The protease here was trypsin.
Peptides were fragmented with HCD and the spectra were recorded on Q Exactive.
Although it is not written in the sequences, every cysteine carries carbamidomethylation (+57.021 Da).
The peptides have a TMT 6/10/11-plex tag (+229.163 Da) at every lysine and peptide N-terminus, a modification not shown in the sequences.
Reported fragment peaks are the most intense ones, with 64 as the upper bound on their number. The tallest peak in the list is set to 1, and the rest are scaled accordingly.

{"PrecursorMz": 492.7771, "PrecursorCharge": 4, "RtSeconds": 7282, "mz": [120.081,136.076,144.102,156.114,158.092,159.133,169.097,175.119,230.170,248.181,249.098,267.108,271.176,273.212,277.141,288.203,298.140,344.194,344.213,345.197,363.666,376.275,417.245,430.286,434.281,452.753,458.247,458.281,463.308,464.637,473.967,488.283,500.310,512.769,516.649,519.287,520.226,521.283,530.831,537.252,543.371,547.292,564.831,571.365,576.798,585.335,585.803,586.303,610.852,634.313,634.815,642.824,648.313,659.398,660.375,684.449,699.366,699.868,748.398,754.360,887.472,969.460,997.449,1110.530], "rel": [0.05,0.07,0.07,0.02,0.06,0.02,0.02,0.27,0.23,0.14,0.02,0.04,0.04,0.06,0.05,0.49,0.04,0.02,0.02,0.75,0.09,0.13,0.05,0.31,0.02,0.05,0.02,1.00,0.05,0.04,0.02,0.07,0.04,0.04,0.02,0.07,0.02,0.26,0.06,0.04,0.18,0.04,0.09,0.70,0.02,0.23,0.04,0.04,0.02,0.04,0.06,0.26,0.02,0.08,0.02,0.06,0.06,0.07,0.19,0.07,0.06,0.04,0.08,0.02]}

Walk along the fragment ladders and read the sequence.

The 4+ precursor at m/z 492.7771 corresponds to a neutral mass of 1967.079 Da.

y ions read from the C-terminal end; the starting point is water plus a proton (19.018):
y1 175.119: +156.101 = R
y2 288.203: +113.084 = L/I
y3 417.245: +129.042 = E
y4 488.283: +71.038 = A
y5 585.335: +97.052 = P
y6 748.398: +163.063 = Y
What remains between the final y ion and the whole peptide (MH+)? 1219.69 = an unresolved gap

b series, read from the N-terminus, starting from a proton (1.007):
b1 345.197: +344.190 = D with the terminal +229.16
b2 458.281: +113.084 = L/I
b3 571.365: +113.084 = L/I
b4 684.449: +113.084 = L/I

Given the precursor mass, the b ion at 684.449 and the y ion at 748.398 break bonds that are 536.25 apart: an unresolved gap

Partial sequence: DLLL[gap 536.25]YPAELR. L is written for L/I.

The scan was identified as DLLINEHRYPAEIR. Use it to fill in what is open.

536.25: NEHR, 536.246 by calculation
The whole peptide comes to 1967.079 Da, against 1967.079 measured.

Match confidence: 0.99
Peak annotations:
175.119,y1 +R
288.203,y2 +I
417.245,y3 +E
488.283,y4 +A
585.335,y5 +P
748.398,y6 +Y
452.753,y7²⁺ +R
521.283,y8²⁺ +H
585.803,y9²⁺ +E
642.824,y10²⁺ +N
699.366,y11²⁺ +I
345.197,b1 +D
458.281,b2 +L
571.365,b3 +L
684.449,b4 +I
610.852,b8²⁺
158.092,y1-NH3
271.176,y2-NH3
887.472,y7-NH3
512.769,y8-NH3²⁺
576.798,y9-H2O²⁺
634.313,y10-NH3²⁺
430.286,a2
543.371,a3
169.097,internal PA
249.098,internal EH-H2O
267.108,internal EH
298.140,internal PAE
537.252,internal NEHR
136.076,immonium Y
230.170,tag ion
586.303,y9²⁺ M+1
634.815,y10-NH3²⁺ M+1
699.868,y11²⁺ M+1